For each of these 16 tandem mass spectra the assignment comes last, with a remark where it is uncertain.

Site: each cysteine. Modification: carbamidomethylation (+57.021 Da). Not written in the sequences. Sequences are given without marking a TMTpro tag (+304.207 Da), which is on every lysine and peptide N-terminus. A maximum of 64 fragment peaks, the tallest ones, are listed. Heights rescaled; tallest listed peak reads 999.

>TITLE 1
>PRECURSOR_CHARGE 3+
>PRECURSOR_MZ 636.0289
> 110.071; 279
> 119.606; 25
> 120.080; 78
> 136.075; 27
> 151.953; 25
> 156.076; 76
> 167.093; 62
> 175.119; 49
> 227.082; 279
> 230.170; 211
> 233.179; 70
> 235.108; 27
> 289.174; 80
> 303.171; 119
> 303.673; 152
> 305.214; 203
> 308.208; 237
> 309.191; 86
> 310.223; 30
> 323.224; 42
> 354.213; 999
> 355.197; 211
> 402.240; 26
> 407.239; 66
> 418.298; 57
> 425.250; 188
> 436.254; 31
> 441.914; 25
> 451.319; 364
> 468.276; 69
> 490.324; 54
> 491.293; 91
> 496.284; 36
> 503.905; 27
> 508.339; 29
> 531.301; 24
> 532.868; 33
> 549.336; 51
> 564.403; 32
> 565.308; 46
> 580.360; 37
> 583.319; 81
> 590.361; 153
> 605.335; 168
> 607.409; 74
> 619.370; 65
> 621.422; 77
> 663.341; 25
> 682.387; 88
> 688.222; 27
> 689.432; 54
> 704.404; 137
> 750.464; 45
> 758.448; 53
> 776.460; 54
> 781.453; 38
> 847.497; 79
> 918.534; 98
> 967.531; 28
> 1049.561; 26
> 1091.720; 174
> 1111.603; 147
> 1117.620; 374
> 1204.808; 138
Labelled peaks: 451.319 (y(1)), 607.409 (y(3)), 468.276 (b(1)), 605.335 (b(2)), 303.171 (b(2)(2+)), 704.404 (b(3)), 402.240 (b(4)(2+)), 110.071 (imm(H)), 120.080 (imm(F)), 136.075 (imm(Y)), 305.214 (cleaved tag)
Proposed sequence: YHVVAYDFGVK, probability 98%

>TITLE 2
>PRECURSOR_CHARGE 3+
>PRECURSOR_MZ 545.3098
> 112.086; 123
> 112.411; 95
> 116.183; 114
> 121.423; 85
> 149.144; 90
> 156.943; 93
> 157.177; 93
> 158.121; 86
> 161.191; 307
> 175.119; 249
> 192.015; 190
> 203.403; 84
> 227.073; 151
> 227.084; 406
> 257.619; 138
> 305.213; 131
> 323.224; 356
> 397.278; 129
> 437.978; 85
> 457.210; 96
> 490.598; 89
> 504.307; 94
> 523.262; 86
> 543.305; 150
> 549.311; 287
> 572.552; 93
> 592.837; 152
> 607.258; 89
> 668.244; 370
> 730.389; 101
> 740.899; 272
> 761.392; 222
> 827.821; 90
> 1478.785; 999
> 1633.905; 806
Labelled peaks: 175.119 (y(1)), 549.311 (y(4)), 761.392 (y(6)), 504.307 (b(3)), 543.305 (b(8)(2+)), 592.837 (b(9)(2+)), 730.389 (b(11)(2+)), 1633.905 (p), 112.086 (imm(R-17)), 305.213 (cleaved tag)
Proposed sequence: AAGVNRPDVFQR, probability 90%

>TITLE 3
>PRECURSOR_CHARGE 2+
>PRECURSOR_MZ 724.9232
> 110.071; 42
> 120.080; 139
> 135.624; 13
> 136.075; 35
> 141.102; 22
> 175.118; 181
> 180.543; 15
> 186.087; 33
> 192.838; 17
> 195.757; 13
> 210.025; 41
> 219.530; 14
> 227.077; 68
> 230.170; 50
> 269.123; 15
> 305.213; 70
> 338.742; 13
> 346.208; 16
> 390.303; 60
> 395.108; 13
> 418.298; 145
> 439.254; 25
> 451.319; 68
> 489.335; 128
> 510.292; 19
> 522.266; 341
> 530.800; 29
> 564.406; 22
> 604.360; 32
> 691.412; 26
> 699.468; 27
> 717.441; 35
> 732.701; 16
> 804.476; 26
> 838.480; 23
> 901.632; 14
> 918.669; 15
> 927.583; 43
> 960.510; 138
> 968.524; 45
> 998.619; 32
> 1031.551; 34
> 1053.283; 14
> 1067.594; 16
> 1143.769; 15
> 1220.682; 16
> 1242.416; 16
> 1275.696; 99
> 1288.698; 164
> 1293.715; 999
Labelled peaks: 175.118 (y(1)), 522.266 (y(4)), 960.510 (y(8)), 1031.551 (y(9)), 418.298 (b(1)), 489.335 (b(2)), 699.468 (b(4)), 927.583 (b(6)), 998.619 (b(7)), 390.303 (a(1)), 439.254 (int. PILD), 510.292 (int. PILDA), 120.080 (imm(F)), 305.213 (cleaved tag)
Proposed sequence: LAPILDAFER, probability 98%

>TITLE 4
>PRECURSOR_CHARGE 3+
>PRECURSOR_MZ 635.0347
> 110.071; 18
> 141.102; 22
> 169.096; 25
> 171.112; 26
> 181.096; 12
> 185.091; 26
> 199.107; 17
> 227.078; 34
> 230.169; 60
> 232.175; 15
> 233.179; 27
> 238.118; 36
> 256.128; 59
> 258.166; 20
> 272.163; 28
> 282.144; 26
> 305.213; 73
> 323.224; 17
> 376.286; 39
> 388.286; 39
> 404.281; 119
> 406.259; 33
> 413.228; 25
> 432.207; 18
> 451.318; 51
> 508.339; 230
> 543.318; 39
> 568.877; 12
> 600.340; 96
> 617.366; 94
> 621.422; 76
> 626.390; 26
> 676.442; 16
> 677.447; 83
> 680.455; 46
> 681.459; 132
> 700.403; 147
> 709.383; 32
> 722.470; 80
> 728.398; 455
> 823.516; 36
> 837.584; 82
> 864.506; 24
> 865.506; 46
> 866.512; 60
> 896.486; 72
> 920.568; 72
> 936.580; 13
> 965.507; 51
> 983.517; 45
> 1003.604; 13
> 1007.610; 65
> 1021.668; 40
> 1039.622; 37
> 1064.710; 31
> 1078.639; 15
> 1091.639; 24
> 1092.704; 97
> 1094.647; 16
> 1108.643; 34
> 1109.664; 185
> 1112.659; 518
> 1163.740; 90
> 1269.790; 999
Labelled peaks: 451.318 (y(1)), 508.339 (y(2)), 621.422 (y(3)), 722.470 (y(4)), 823.516 (y(5)), 920.568 (y(6)), 1007.610 (y(7)), 1078.639 (y(8)), 406.259 (b(1)), 543.318 (b(2)), 272.163 (b(2)(2+)), 600.340 (b(3)), 728.398 (b(4)), 413.228 (b(5)(2+)), 896.486 (b(6)), 983.517 (b(7)), 965.507 (b(7)-18), 700.403 (a(4)), 238.118 (int. PAS-18), 256.128 (int. PAS), 110.071 (imm(H)), 305.213 (cleaved tag)
Proposed sequence: THGQPASPTTLGK, probability 99%

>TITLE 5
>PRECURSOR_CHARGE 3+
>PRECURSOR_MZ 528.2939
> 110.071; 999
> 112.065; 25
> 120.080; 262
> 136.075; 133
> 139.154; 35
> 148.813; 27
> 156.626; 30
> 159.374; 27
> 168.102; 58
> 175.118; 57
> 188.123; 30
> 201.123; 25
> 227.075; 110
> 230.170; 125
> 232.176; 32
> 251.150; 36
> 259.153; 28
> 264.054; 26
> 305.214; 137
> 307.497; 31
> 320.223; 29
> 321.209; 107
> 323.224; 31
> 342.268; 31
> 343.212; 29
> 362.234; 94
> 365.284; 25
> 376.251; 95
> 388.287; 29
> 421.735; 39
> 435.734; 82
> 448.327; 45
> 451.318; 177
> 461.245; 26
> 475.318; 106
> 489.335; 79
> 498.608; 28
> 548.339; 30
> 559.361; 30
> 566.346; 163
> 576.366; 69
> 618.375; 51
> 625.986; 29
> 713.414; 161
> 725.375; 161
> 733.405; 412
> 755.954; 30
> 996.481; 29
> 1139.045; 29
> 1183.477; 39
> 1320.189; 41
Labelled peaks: 451.318 (y(1)), 566.346 (y(2)), 713.414 (y(3)), 376.251 (b(1)), 489.335 (b(2)), 618.375 (b(3)), 733.405 (b(4)), 435.734 (b(5)(2+)), 548.339 (y(2)-18), 110.071 (imm(H)), 120.080 (imm(F)), 305.214 (cleaved tag)
Proposed sequence: AIEDHFDK, probability 99%

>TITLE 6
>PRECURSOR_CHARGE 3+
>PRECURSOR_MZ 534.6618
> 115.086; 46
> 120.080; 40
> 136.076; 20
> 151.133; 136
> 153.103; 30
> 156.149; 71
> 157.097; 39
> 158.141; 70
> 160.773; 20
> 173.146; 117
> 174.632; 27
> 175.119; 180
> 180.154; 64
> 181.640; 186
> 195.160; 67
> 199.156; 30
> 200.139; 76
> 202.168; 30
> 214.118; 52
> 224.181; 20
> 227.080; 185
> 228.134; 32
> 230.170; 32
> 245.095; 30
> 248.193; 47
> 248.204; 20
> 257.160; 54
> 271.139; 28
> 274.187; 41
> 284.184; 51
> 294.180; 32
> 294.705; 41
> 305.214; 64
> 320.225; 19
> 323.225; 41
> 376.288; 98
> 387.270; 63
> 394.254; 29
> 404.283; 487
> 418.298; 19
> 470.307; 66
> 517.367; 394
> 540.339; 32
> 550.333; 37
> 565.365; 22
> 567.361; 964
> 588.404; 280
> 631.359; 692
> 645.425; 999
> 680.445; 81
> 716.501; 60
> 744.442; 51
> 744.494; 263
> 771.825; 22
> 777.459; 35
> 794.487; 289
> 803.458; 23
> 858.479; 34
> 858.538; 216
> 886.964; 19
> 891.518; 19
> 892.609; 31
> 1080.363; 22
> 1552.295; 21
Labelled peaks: 175.119 (y(1)), 274.187 (y(2)), 387.270 (y(3)), 631.359 (y(5)), 744.442 (y(6)), 858.479 (y(7)), 404.283 (b(1)), 517.367 (b(2)), 588.404 (b(3)), 645.425 (b(4)), 744.494 (b(5)), 858.538 (b(6)), 257.160 (y(2)-17), 470.307 (y(4)-64), 567.361 (y(5)-64), 680.445 (y(6)-64), 794.487 (y(7)-64), 376.288 (a(1)), 716.501 (a(5)), 157.097 (int. GV), 200.139 (int. NL-28), 214.118 (int. VN), 228.134 (int. NL), 245.095 (int. PM(ox)), 271.139 (int. GVN), 305.214 (cleaved tag)
Proposed sequence: VLAGVNLPM(ox)LVR, probability 99%

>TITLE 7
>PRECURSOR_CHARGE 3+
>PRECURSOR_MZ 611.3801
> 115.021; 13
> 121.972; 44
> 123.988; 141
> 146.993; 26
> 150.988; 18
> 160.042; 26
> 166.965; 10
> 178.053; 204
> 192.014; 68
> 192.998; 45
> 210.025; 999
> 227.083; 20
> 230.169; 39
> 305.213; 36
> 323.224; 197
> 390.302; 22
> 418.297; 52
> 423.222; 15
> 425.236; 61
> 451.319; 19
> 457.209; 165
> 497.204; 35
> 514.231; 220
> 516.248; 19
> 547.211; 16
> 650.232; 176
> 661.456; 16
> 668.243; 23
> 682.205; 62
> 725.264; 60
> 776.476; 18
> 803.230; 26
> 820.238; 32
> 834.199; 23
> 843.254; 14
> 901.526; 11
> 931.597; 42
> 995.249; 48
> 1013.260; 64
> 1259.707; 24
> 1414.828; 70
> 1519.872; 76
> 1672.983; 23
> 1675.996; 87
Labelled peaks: 451.319 (y(1)), 661.456 (y(3)), 931.597 (y(5)), 1414.828 (y(10)), 418.297 (b(1)), 901.526 (b(6)), 390.302 (a(1)), 305.213 (cleaved tag)
Proposed sequence: LPSALDNRPLK, probability 90%

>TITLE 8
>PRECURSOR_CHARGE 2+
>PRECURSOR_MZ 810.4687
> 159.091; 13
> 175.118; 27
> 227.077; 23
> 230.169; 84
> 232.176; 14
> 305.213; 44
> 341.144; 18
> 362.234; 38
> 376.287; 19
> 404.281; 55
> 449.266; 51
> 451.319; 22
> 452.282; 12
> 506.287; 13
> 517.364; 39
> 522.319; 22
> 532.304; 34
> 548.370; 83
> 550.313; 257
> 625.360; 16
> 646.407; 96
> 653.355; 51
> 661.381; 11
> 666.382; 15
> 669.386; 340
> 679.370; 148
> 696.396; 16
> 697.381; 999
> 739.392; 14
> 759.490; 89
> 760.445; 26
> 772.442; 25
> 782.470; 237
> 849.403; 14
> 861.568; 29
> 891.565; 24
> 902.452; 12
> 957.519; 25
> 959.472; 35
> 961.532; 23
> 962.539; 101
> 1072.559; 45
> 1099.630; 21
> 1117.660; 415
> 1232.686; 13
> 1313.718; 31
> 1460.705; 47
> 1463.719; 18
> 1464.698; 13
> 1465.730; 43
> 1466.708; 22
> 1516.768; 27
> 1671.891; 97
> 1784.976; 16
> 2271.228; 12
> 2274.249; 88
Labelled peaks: 451.319 (y(1)), 548.370 (y(2)), 452.282 (b(1)), 739.392 (b(4)), 902.452 (b(5)), 959.472 (b(6)), 1072.559 (b(7)), 305.213 (cleaved tag)
Proposed sequence: FESAYGLPK, probability 90%

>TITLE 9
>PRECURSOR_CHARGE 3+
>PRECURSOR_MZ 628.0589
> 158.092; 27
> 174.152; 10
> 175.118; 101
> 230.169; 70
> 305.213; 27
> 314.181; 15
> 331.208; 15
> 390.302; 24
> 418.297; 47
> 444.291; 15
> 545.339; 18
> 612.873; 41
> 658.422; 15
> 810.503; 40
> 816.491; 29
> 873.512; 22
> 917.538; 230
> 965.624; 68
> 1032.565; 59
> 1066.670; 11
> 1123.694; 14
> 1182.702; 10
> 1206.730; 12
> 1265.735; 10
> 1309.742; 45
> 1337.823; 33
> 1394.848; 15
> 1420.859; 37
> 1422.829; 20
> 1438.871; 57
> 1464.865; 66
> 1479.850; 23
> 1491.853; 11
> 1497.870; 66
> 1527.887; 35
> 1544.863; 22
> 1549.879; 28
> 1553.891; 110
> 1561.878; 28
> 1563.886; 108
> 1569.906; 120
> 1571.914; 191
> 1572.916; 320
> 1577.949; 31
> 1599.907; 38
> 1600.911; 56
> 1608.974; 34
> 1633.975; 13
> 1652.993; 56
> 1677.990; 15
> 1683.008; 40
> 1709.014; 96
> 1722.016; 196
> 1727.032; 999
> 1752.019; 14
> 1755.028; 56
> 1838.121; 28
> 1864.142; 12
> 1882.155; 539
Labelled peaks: 175.118 (y(1)), 331.208 (y(3)), 444.291 (y(4)), 545.339 (y(5)), 658.422 (y(6)), 816.491 (y(8)), 917.538 (y(9)), 1032.565 (y(10)), 1464.865 (y(11)), 418.297 (b(1)), 965.624 (b(3)), 1066.670 (b(4)), 1123.694 (b(5)), 612.873 (b(6)(2+)), 1337.823 (b(7)), 1438.871 (b(8)), 1608.974 (b(10)), 158.092 (y(1)-17), 314.181 (y(3)-17), 1206.730 (b(6)-18), 1420.859 (b(8)-18), 390.302 (a(1)), 1882.155 (p), 305.213 (cleaved tag)
Proposed sequence: IKDTGTITLGVR, probability 99%

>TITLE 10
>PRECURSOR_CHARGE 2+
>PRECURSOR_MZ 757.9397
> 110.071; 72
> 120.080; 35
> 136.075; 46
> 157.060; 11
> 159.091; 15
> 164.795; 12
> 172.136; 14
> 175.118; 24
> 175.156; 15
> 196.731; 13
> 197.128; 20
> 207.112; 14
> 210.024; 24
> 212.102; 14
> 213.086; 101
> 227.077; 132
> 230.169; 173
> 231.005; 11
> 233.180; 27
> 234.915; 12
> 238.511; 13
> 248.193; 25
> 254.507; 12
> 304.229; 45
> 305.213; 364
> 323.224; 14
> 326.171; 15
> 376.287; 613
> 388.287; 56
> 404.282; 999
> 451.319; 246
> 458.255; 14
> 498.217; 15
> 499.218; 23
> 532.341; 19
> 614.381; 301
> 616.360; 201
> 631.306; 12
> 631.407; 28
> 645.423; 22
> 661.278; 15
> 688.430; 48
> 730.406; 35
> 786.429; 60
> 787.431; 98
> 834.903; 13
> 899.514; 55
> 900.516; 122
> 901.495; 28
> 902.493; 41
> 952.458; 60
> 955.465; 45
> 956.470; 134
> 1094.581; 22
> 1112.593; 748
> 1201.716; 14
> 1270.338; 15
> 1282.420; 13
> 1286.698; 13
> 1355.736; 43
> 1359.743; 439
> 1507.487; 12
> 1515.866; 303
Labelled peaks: 451.319 (y(1)), 614.381 (y(2)), 786.429 (y(4)), 899.514 (y(5)), 404.282 (b(1)), 616.360 (b(3)), 901.495 (b(6)), 376.287 (a(1)), 213.086 (int. PD), 326.171 (int. PDI), 498.217 (int. PDIGD), 661.278 (int. PDIGDY), 136.075 (imm(Y)), 305.213 (cleaved tag)
Proposed sequence: VPDIGDYK, probability 95%

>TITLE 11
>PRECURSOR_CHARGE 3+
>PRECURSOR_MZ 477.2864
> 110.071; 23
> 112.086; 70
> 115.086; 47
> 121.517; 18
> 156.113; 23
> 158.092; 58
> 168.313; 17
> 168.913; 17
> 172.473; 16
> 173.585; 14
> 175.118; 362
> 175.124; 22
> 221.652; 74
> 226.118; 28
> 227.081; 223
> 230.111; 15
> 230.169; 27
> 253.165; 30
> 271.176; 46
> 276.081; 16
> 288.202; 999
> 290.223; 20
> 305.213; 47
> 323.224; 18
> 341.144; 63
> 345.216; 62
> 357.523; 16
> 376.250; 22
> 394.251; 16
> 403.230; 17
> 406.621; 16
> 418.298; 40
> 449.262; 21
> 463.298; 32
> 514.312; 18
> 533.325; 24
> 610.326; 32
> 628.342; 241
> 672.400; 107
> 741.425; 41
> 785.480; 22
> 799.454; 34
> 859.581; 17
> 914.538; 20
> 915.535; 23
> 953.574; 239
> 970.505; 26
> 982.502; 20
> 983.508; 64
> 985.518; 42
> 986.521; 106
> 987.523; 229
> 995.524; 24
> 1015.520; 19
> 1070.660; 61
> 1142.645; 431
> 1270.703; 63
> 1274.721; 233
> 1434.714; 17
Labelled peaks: 175.118 (y(1)), 288.202 (y(2)), 403.230 (y(3)), 628.342 (y(5)), 741.425 (y(6)), 449.262 (y(7)(2+)), 418.298 (b(1)), 533.325 (b(2)), 345.216 (b(3)(2+)), 514.312 (b(6)(2+)), 1142.645 (b(7)), 158.092 (y(1)-17), 271.176 (y(2)-17), 610.326 (y(5)-18), 995.524 (y(8)-17), 672.400 (b(3)-17), 785.480 (b(4)-17), 226.118 (int. PQ), 341.144 (int. PQD), 112.086 (imm(R-17)), 305.213 (cleaved tag)
Proposed sequence: IDRIPQDLR, probability 99%

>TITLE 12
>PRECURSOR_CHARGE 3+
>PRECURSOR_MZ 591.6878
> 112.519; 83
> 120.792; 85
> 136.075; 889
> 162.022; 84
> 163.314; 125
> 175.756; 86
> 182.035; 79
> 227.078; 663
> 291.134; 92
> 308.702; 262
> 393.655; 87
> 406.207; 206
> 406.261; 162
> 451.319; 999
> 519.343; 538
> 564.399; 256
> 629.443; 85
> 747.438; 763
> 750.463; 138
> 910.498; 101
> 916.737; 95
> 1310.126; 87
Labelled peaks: 451.319 (y(1)), 564.399 (y(2)), 750.463 (y(4)), 406.261 (b(1)), 519.343 (b(2)), 747.438 (b(4)), 910.498 (b(5)), 136.075 (imm(Y))
Proposed sequence: TLPMYLDALK, probability 99%

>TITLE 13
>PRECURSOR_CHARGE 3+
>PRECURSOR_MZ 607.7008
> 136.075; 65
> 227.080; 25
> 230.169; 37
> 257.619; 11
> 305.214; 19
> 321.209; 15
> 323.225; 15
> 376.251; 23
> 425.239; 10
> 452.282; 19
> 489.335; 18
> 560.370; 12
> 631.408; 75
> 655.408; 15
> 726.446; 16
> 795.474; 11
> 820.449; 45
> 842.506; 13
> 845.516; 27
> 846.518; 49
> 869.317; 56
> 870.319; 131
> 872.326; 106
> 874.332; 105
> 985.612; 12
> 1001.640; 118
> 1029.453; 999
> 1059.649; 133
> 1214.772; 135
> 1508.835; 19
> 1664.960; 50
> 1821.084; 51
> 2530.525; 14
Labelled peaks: 1001.640 (y(6)), 452.282 (b(1)), 820.449 (b(5)), 1821.084 (p), 305.214 (cleaved tag)
Proposed sequence: FGPVDPKPLSR, probability 60%; other, probability 40%

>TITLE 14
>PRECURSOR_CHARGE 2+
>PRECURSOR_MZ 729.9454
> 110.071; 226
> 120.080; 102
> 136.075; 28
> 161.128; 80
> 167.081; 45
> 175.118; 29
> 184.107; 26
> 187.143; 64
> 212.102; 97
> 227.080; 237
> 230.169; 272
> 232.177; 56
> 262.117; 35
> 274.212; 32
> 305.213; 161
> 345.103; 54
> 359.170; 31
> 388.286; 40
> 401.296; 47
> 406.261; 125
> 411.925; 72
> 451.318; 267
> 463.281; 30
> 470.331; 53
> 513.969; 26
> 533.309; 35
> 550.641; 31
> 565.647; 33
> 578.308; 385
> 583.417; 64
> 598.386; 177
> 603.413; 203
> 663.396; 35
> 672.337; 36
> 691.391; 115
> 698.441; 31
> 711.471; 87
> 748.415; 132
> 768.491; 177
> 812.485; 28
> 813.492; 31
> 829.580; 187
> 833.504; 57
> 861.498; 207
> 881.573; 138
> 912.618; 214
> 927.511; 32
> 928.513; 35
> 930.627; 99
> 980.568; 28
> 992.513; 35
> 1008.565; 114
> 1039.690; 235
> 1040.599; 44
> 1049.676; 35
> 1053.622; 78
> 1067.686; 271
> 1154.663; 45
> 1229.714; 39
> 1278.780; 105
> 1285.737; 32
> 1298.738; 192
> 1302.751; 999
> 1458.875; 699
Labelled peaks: 451.318 (y(1)), 598.386 (y(2)), 711.471 (y(3)), 768.491 (y(4)), 881.573 (y(5)), 1053.622 (y(7)), 406.261 (b(1)), 463.281 (b(2)), 578.308 (b(3)), 691.391 (b(4)), 748.415 (b(5)), 861.498 (b(6)), 1008.565 (b(7)), 663.396 (a(4)), 833.504 (a(6)), 980.568 (a(7)), 1458.875 (p), 120.080 (imm(F)), 305.213 (cleaved tag)
Proposed sequence: TGDIGLFK, probability 99%

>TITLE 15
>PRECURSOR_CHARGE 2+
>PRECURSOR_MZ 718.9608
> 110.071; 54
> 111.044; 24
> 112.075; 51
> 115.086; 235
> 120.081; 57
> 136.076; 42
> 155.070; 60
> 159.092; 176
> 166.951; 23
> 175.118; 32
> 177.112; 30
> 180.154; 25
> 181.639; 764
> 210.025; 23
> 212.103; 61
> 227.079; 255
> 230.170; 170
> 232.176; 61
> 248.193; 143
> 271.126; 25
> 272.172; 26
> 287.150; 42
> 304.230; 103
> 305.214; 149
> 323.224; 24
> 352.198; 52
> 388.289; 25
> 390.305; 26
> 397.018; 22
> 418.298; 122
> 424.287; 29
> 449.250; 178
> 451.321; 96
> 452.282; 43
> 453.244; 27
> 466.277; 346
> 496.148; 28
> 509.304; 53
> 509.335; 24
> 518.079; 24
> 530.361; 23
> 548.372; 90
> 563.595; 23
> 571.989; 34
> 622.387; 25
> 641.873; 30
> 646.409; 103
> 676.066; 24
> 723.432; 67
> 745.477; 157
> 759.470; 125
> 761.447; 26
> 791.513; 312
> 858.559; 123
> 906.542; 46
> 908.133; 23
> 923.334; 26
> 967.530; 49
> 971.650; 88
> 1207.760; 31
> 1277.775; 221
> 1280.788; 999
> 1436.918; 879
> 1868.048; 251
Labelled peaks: 175.118 (y(1)), 272.172 (y(2)), 466.277 (y(4)), 791.513 (y(7)), 906.542 (y(8)), 418.298 (b(1)), 646.409 (b(3)), 745.477 (b(4)), 858.559 (b(5)), 971.650 (b(6)), 352.198 (y(3)-17), 449.250 (y(4)-17), 390.305 (a(1)), 1436.918 (p), 305.214 (cleaved tag)
Proposed sequence: LLDVLIPPPR, probability 50%; ILDVLIPPPR, probability 50%

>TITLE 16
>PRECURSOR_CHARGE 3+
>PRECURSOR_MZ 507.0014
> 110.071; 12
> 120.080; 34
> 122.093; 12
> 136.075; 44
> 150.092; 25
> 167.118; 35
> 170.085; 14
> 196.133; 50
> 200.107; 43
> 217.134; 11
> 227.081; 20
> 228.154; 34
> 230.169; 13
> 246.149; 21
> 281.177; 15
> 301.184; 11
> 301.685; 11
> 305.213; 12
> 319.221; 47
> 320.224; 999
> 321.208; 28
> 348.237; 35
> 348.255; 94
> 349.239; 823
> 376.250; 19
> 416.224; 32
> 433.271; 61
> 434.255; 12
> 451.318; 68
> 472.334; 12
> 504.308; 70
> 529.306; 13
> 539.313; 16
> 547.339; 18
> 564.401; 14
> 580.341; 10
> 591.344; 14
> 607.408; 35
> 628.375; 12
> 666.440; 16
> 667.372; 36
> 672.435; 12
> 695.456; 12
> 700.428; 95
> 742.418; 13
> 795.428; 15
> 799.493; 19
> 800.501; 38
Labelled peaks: 451.318 (y(1)), 607.408 (y(3)), 433.271 (b(1)), 504.308 (b(2)), 700.428 (b(4)), 799.493 (b(5)), 672.435 (a(4)), 305.213 (cleaved tag)
Proposed sequence: QAPVVLVGK, probability 90%

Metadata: Protein cleavage by trypsin. The mass spectrometer used for acquisition was Orbitrap Exploris 480. Peaks come from MaxQuant's processed lists, in which most multiply charged fragments are given as 1+.